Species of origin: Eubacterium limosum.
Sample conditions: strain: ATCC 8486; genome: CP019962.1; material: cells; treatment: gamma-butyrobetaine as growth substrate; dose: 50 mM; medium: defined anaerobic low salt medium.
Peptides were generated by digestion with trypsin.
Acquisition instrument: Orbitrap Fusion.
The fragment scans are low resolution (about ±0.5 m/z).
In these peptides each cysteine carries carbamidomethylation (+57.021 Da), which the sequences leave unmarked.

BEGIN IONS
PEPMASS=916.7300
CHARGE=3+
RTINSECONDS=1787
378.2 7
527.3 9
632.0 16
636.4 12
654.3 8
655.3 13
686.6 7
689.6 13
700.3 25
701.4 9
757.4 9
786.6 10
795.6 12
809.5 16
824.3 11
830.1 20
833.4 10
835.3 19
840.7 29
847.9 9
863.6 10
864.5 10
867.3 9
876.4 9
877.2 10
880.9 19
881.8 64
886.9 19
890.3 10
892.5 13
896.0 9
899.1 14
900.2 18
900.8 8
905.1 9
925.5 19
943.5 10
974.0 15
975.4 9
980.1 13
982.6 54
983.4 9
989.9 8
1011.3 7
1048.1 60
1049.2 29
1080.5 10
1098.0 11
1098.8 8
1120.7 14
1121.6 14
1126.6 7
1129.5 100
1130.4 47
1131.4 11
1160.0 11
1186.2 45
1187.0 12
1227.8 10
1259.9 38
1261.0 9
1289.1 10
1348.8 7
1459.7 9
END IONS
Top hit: TEFLYMNSDTM(ox)PDEEKQYEAYK
Confidence: 90%
Runners-up: none found
PTMs: oxidation on M11; Precursor mass error: +2.3 ppm; Intensity explained: 41%; Bond coverage: 9 of 21; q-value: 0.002; Precursor neutral mass: 2747.168 Da; Order taken from the database: T1-E2, T10-M11, P12-K22
Interpreted peaks: y11++ 700.3, y13++ 824.3, y14++ 881.8, y15++ 925.5, y16++ 982.6, y17++ 1048.1, y18++ 1129.5, y19++ 1186.2, y20++ 1259.9, b3 378.2, b5 654.3, a6 757.4, y5-H2O or y16+++ 655.3